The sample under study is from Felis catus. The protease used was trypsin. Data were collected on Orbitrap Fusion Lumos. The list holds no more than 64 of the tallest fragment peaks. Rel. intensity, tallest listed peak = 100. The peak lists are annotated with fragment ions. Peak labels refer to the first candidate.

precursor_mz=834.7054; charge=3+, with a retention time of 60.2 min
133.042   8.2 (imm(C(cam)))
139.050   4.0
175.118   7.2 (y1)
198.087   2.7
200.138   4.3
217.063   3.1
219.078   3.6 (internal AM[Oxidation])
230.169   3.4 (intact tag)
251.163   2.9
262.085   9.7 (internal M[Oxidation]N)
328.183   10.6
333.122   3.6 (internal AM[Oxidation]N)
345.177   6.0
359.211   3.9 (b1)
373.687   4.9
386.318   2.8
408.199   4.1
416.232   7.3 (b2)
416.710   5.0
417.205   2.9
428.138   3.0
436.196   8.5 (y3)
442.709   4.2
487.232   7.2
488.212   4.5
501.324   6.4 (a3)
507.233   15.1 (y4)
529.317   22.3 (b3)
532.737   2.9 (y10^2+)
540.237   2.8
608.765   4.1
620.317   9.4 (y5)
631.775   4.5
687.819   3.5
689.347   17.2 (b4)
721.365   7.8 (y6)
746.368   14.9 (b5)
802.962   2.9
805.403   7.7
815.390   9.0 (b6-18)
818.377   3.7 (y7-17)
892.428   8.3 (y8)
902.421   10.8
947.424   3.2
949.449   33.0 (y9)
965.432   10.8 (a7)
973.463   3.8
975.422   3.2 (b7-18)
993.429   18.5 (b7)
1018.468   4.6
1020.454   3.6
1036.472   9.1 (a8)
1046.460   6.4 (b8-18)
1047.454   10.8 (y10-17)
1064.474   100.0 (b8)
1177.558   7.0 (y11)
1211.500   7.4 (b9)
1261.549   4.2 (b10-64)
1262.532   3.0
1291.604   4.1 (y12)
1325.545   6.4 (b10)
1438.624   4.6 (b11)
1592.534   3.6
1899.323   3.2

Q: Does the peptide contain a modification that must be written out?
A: Yes. Modification list: a TMT 6/10/11-plex tag on the N-terminus, carbamidomethylation on C4, carbamidomethylation on C7, oxidation on M9, deamidation on N12 and carbamidomethylation on C19.

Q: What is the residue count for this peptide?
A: Peptide length = 21 residues.

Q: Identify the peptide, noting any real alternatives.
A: [TMT6plex]-EGIC[Carbamidomethyl]GSC[Carbamidomethyl]AM[Oxidation]NIN[Deamidated]GGNTLAC[Carbamidomethyl]TR - 99%

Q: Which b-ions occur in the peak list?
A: b1, b2, b3, b4, b5, b7, b8, b9, b10 and b11.

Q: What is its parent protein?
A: Succinate dehydrogenase [ubiquinone] iron-sulfur subunit, mitochondrial (SDHB, A0ABI7ZAK4), residues 96 to 116.

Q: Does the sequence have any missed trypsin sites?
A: No site was missed.